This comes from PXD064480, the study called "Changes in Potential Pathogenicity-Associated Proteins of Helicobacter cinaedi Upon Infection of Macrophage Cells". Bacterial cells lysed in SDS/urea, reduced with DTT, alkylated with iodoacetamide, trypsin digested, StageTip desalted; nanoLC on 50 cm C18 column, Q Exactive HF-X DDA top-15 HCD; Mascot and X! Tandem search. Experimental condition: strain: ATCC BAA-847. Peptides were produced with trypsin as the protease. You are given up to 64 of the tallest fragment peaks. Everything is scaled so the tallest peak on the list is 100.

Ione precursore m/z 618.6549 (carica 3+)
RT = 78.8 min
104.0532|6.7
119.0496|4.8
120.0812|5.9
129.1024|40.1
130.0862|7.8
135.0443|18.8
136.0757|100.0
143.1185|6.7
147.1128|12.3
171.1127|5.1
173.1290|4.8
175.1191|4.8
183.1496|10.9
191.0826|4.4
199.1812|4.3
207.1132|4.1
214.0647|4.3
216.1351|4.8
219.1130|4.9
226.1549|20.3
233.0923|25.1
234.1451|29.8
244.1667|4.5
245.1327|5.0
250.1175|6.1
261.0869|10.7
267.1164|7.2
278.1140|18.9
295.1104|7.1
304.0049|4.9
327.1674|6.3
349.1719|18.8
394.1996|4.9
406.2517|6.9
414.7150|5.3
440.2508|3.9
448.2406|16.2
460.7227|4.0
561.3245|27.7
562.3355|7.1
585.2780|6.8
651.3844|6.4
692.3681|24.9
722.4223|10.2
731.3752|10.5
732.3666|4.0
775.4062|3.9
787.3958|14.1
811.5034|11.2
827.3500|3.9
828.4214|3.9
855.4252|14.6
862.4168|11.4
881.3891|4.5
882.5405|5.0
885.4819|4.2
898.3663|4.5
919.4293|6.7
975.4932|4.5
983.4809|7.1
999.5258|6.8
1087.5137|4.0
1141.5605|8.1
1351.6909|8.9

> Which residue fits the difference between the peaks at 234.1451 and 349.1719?
The match is aspartate (D): gap 115.0268, residue mass 115.0269.

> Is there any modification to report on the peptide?
No reportable modification.

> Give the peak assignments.
y1+ +K at 147.11; y2+ +S at 234.15; y3+ +D at 349.17; y4+ +V at 448.24; y5+ +L at 561.32; y6+ +M at 692.37; y7+ +Y at 855.43; y9+ +GA at 983.48; y11+ +GT at 1141.56; y13+ +PI at 1351.69; b2+ +YN at 278.11; b10+ at 999.53; y1-H2O+ at 129.10; y1-NH3+ at 130.09; y2-H2O+ at 216.14; b2-NH3+ at 261.09; a2+ at 250.12; internal-IG-CO at 143.12; internal-IG at 171.11; internal-PK at 226.15; internal-ML at 245.13; internal-YM-CO at 267.12; internal-YM at 295.11; imm. M at 104.05; imm. Y at 136.08

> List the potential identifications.
YNPKPIGTGAYMLVDSK (0.99)

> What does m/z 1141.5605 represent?
For m/z 1141.5605, the assignment is y11+: the last 11 residues (GTGAYMLVDSK), charge 1+.

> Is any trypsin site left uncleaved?
No missed sites.

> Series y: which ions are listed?
y1, y2, y3, y4, y5, y6, y7, y9, y11 and y13.

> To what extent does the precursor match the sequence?
Taking 618.6537 as the calculated m/z, the error equals +1.9 ppm.